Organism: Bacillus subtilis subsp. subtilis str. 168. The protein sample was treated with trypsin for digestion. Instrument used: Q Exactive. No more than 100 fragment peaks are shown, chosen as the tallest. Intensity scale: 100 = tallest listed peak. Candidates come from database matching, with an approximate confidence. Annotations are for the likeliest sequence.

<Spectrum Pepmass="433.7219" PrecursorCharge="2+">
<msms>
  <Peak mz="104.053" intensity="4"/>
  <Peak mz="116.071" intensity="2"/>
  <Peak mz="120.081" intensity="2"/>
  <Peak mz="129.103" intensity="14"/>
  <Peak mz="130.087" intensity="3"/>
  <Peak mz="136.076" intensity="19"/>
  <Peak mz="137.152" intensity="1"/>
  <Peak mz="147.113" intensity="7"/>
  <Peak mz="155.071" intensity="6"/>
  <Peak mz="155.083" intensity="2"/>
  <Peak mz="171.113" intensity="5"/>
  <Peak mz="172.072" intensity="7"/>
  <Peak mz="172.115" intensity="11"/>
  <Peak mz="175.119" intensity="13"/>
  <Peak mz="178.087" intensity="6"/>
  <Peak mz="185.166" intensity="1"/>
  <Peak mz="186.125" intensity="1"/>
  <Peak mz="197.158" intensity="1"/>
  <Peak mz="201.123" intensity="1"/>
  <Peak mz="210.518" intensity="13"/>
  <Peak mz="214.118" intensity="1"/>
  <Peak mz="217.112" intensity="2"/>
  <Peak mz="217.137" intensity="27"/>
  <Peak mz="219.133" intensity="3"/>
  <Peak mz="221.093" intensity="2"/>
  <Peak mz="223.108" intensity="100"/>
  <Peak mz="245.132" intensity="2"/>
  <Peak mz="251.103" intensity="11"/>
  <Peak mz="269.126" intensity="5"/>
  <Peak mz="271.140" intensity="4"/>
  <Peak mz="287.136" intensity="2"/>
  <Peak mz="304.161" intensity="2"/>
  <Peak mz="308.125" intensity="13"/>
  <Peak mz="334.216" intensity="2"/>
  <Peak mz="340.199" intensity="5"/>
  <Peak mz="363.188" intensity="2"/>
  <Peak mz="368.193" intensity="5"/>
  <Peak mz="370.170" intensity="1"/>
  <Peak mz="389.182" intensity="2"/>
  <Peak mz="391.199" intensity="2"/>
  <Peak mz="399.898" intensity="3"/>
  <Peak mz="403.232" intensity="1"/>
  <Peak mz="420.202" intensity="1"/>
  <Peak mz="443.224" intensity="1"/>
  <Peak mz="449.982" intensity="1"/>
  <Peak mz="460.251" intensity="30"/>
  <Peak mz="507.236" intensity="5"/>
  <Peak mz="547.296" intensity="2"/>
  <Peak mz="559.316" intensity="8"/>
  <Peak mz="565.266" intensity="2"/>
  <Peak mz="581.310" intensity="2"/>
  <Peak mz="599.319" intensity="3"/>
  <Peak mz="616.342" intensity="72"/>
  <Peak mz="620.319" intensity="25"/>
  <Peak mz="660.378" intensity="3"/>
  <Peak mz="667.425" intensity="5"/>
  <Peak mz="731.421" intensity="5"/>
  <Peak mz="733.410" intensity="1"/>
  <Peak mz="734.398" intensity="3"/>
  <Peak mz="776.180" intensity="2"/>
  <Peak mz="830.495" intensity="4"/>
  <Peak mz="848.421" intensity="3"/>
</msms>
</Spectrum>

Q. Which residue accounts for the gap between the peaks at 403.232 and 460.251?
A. Observed 57.019, residue mass 57.021, matched to glycine (G).

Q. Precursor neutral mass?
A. Applying (m/z − 1.00728) × 2 yields 865.429 Da.

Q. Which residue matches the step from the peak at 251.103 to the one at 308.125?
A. A residue mass of 57.021, that of glycine (G), matches the observed gap of 57.022.

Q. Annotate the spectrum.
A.
175.12	y1
304.16	y2
403.23	y3
460.25	y4
559.32	y5
616.34	y6
251.10	b2
308.13	b3
287.14	y2-NH3
443.22	y4-NH3
599.32	y6-NH3
389.18	b4-H2O
223.11	a2
214.12	int GVG
221.09	int YG
136.08	immonium Y

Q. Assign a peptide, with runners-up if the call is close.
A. SYGVGVER (confident)